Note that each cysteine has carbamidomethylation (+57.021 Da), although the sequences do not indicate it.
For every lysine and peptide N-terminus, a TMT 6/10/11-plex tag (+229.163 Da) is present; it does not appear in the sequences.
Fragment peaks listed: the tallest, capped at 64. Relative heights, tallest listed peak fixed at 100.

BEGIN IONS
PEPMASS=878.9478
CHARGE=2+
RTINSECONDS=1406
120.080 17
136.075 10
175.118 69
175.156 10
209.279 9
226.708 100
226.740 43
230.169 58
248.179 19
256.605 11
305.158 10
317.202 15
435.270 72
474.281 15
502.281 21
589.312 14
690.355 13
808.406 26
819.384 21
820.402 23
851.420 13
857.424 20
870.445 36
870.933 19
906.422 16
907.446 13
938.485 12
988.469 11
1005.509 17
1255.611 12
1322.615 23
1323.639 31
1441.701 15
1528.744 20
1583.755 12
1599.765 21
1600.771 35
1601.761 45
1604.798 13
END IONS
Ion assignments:
175.118  y1
435.270  y3
938.485  y8
1255.611  y11
317.202  b1
502.281  b3
589.312  b4
690.355  b5
819.384  b6
906.422  b7
1005.509  b8
1322.615  b11
305.158  y2-NH3
988.469  b8-NH3
474.281  a3
870.445  precursor-NH3²⁺
120.080  imm(F)
230.169  tag ion
870.933  precursor-NH3²⁺+i
1323.639  b11+i
Ranking: {"SGQSTESVTTDLFR": "confident, 99%"}
Mods: only the fixed ones; Formula: C71[13C]4H122N19[15N]O28; Calculated mass: 1755.8842 Da; Cleavages seen: 9 of 13

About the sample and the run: The sample derives from Arabidopsis thaliana. Sample details: material: whole seedlings. Digest: trypsin. Instrument used: Q Exactive. Fragmentation used: HCD.